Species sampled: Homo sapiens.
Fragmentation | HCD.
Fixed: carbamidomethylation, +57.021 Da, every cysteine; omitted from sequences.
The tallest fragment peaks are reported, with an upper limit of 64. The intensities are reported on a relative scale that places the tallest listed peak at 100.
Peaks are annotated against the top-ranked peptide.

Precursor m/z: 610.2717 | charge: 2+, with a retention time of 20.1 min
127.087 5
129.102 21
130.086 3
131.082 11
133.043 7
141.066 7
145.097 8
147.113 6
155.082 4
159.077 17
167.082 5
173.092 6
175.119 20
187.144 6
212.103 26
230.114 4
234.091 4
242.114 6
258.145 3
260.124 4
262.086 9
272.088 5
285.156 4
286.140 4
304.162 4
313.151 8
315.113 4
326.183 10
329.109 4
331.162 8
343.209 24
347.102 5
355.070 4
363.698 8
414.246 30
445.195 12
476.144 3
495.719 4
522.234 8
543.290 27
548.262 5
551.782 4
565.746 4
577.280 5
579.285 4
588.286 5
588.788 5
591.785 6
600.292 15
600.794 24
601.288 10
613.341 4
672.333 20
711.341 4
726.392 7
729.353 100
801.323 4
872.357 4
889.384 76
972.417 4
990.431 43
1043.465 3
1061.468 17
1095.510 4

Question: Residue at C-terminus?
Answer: Arginine (R)

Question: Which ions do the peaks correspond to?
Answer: 175.119 (y1 +R), 343.209 (y3 +PA), 414.246 (y4 +A), 543.290 (y5 +E), 672.333 (y6 +E), 729.353 (y7 +G), 889.384 (y8 +C), 445.195 (y8^2+), 990.431 (y9 +T), 495.719 (y9^2+), 1061.468 (y10 +A), 159.077 (b2 +AS), 230.114 (b3 +A), 331.162 (b4 +T), 326.183 (y3-NH3), 711.341 (y7-H2O), 872.357 (y8-NH3), 972.417 (y9-H2O), 1043.465 (y10-H2O), 522.234 (y10-H2O^2+), 565.746 (y11-H2O^2+), 141.066 (b2-H2O), 212.103 (b3-H2O), 313.151 (b4-H2O), 131.082 (a2), 145.097 (int(AT-CO)), 155.082 (int(AT-H2O)), 173.092 (int(AT)), 234.091 (int(TC-CO)), 242.114 (int(SAT-H2O)), 260.124 (int(SAT)), 262.086 (int(TC)), 347.102 (int(CGE)), 476.144 (int(CGEE)), 133.043 (immonium C(cam))

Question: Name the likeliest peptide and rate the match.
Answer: ASATCGEEAPAR
Assignment confidence: confident

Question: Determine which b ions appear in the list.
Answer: b2, b3 and b4.

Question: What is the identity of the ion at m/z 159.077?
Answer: The identity of the m/z 159.077 peak is b2: the first 2 residues (AS), charge 1+.

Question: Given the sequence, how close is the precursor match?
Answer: Theoretical m/z 610.2722; mass error -0.9 ppm.

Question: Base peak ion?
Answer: m/z 729.353 is due to y7, that is, the last 7 residues (GEEAPAR), charge 1+.